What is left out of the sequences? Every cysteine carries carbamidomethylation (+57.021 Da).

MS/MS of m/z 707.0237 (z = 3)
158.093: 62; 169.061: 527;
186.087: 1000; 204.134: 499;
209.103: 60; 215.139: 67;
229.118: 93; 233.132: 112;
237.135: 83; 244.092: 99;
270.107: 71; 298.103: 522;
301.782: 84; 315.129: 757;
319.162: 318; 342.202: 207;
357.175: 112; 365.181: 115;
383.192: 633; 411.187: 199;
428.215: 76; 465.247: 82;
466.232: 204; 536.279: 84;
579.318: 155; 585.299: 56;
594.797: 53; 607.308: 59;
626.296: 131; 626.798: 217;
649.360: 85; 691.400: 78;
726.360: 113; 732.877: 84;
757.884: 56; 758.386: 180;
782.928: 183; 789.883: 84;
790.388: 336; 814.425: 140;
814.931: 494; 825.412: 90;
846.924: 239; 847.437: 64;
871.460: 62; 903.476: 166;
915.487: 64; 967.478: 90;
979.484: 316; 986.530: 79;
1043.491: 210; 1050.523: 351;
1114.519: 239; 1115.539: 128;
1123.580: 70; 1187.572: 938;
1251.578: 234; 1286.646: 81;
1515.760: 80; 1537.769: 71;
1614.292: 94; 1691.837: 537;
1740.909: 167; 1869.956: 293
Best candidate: ANELLDIVHAAM(ox)VM(ox)LFDGK (confident)
PTMs: oxidation on M12 and oxidation on M14; Calculated monoisotopic mass: 2118.0489 Da; Intensity explained: 57%; Backbone bonds with an ion: 13 of 18; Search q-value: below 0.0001; Taxon: Sordaria macrospora; Neutral mass: 2118.049 Da; Order taken from the database: A1-N2, D6-V8, A11-M12, G18-K19
Fragment matches: 158.09 [a2], 169.06 [b2-NH3], 186.09 [b2], 204.13 [y2], 209.10 [int. HA], 229.12 [int. LD], 237.14 [int. VH], 244.09 [int. NE], 298.10 [b3-NH3], 315.13 [b3], 319.16 [y3], 342.20 [int. LLD], 357.18 [int. NEL], 411.19 [b4-NH3], 428.22 [b4], 465.25 [int. DIVH], 466.23 [y4], 579.32 [y5], 626.30 [y11++], 726.36 [y6], 757.88 [y14-CH4SO++], 789.88 [y14++], 825.41 [y7], 967.48 [y17++], 979.48 [y9-CH4SO], 1043.49 [y9], 1050.52 [y10-CH4SO], 1114.52 [y10], 1251.58 [y11], 1286.65 [y12-CH4SO], 1691.84 [y15]

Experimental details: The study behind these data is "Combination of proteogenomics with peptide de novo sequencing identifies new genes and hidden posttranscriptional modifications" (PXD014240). Species: Sordaria macrospora. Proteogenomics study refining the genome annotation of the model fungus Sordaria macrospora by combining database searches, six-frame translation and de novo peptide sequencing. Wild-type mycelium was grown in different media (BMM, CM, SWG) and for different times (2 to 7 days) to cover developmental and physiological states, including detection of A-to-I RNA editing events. Recorded for this sample: strain: R19027 (wild type); genotype: wild type; genome: PRJNA391581; material: mycelium; time: 7 days; medium: BMM liquid medium; method: trypsin digestion, pH 8. The proteins were cleaved with trypsin.